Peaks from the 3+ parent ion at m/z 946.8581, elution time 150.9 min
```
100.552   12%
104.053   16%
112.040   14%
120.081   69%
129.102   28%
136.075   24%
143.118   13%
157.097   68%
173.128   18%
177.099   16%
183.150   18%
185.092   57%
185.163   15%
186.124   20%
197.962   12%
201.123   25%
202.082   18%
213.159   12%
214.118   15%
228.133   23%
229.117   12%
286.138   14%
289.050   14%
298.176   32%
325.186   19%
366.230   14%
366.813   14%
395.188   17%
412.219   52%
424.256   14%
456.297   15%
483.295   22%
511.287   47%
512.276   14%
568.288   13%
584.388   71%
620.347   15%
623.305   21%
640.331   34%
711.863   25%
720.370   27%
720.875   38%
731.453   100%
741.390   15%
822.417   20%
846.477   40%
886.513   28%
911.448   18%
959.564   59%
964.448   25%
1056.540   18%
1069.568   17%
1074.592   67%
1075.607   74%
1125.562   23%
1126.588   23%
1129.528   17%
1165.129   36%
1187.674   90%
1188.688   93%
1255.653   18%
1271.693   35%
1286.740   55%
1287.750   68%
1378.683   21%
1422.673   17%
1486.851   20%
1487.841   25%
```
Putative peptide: SPINVESLLDGLNSLVLDLDFPALRK
Match probability: 99%
Theoretical neutral mass: 2837.5539 Da
Mass error: -0.5 ppm
Matched intensity: 65%
Backbone bonds with an ion: 14 of 25
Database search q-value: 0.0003
Species: Mus musculus
Observed mass: 2837.552 Da
Residues the ladder does not order: S1-P2, S7-G11, L12-N13, S14-L15, P22-K26
Peak annotations: 584.388 y5, 731.453 y6, 366.230 y6^2, 846.477 y7, 959.564 y8, 1074.592 y9, 1187.674 y10, 1286.740 y11, 1486.851 y13, 185.092 b2, 298.176 b3, 412.219 b4, 511.287 b5, 640.331 b6, 1125.562 b11, 129.102 y1-18, 395.188 b4-17, 623.305 b6-17, 157.097 a2, 173.128 int. SL-28, 185.163 int. LV-28, 186.124 int. NV-28, 201.123 int. SL, 202.082 int. NS, 213.159 int. LV, 214.118 int. NV, 228.133 int. IN, 229.117 int. VE, 286.138 int. LDG, 325.186 int. PIN, 424.256 int. PINV, 120.081 immonium F, 1188.688 y10+i, 1287.750 y11+i

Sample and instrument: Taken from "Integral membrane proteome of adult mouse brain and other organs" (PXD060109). The sample was taken from Mus musculus. The sample: genotype: wild type; material: bladder; extract: integral membrane fraction (carbonate-extracted); time: adult. The digestion used trypsin.